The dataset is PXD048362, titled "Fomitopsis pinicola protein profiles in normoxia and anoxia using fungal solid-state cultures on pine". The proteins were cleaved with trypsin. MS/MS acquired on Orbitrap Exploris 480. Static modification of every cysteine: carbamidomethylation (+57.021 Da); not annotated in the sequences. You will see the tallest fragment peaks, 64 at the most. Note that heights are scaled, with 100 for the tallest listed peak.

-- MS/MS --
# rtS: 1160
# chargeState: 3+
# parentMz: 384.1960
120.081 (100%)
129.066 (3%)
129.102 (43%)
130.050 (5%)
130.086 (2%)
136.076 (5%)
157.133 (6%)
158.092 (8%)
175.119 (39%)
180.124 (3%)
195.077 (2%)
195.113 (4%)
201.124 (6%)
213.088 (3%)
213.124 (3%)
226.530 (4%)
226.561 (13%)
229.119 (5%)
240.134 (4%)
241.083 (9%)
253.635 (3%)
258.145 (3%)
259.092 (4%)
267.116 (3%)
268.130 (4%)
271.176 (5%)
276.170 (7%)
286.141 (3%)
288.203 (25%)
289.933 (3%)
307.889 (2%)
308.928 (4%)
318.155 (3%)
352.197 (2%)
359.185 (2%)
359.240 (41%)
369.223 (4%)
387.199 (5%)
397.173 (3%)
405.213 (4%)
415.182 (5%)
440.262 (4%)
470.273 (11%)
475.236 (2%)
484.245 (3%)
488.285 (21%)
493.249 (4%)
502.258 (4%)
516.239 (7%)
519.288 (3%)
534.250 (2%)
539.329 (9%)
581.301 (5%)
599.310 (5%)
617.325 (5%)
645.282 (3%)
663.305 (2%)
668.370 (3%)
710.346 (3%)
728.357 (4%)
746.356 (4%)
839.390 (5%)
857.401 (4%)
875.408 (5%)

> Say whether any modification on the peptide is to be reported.
No.

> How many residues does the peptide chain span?
The peptide has 9 residues.

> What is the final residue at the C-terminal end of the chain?
R (arginine).

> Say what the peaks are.
* 175.12 = y1 +R
* 288.20 = y2 +L
* 359.24 = y3 +A
* 180.12 = y3++
* 488.29 = y4 +E
* 617.33 = y5 +E
* 875.41 = y7 +EE
* 502.26 = y8++ +K
* 276.17 = b2 +FK
* 405.21 = b3 +E
* 534.25 = b4 +E
* 158.09 = y1-NH3
* 271.18 = y2-NH3
* 470.27 = y4-H2O
* 599.31 = y5-H2O
* 728.36 = y6-H2O
* 857.40 = y7-H2O
* 493.25 = y8-H2O++
* 387.20 = b3-H2O
* 516.24 = b4-H2O
* 645.28 = b5-H2O
* 240.13 = KE-H2O internal
* 241.08 = EE-H2O internal
* 258.15 = KE internal
* 259.09 = EE internal
* 120.08 = imm F

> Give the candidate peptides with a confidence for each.
FKEEEEALR (99%)

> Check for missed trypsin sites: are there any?
The sequence shows 1: after K2.

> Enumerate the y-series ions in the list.
y1, y2, y3, y4, y5, y7 and y8.

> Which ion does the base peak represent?
Peak at m/z 120.081, assigned imm F: the immonium ion of phenylalanine.

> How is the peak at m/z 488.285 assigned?
m/z 488.285 is assigned as y4, that is, the last 4 residues (EALR), charge 1+.